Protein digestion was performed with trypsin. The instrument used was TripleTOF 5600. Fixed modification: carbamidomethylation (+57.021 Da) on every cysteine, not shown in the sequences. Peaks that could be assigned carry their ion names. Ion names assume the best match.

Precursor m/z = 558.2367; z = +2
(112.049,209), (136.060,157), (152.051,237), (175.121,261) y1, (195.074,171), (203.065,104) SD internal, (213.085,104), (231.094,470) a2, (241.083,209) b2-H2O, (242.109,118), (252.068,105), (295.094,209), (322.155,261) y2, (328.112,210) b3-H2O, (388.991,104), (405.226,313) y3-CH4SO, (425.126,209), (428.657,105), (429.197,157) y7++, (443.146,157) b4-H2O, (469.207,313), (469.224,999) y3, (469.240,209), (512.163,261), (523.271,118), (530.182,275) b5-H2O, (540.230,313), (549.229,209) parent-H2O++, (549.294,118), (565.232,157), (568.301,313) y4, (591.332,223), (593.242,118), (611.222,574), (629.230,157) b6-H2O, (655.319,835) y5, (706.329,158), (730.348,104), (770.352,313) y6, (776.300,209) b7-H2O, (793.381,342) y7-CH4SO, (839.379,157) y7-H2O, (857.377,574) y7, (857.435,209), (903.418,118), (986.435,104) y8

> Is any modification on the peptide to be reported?
The answer is yes: oxidation on M8.

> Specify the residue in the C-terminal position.
Arginine (R).

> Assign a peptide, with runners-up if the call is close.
{"EESDSVFM(ox)R": 0.99}

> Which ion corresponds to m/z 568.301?
The peak at m/z 568.301 is assigned to y4, which represents the last 4 residues (VFMR), charge 1+.

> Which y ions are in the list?
y1, y2, y3, y4, y5, y6, y7 and y8.

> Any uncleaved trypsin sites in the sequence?
Missed sites: 0.